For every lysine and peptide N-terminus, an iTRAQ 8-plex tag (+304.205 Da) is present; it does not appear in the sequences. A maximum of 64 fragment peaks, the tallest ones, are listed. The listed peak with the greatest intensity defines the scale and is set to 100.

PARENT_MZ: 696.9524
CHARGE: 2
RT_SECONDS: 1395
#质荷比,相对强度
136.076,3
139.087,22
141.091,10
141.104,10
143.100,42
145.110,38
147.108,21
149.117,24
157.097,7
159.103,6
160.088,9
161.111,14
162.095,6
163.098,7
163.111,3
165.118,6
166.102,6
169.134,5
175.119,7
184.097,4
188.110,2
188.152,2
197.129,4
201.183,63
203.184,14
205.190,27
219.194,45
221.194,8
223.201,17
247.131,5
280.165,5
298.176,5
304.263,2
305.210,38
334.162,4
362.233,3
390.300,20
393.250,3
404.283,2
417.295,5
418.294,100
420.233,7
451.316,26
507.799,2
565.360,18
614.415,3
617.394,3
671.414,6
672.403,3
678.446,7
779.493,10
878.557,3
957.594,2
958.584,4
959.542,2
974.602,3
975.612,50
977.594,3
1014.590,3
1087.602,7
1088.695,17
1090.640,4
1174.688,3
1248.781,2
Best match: LPVTINK
Est. probability: 99%
PTMs: only the fixed ones; Share of listed intensity explained: 36%; Cleavages seen: 6 of 6; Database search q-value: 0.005; Protein match: AP-2 complex subunit alpha (A0A3Q1FPB4); Protein positions: 817-823; Species: Acanthochromis polyacanthus; Observed mass: 1391.890 Da; Stretches of unproven order: none
Matched peaks: int. PVT-18 (280.17), int. PVT (298.18), cleaved tag (305.21), a1 (390.30), b1 (418.29), y1 (451.32), y2 (565.36), b3 (614.42), y3 (678.45), y4 (779.49), y5 (878.56), y6-18 (957.59), y6-17 (958.58), y6 (975.61)

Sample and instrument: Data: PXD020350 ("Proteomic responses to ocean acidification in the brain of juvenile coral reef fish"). In terms of species, the sample is from Acanthochromis polyacanthus. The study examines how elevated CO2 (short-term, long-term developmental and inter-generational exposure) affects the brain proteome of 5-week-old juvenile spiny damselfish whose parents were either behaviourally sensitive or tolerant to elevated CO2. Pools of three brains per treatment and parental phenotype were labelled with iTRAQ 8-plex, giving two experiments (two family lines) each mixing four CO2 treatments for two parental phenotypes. Experimental condition: material: whole brain; time: juvenile, 5 weeks old; extract: protein, tryptic peptides, SCX fractionated; mixed channels: control and elevated CO2 (short-term, long-term, inter-generational) for sensitive and tolerant parental phenotypes. The peptides result from digestion with trypsin. Acquisition instrument: Q Exactive HF.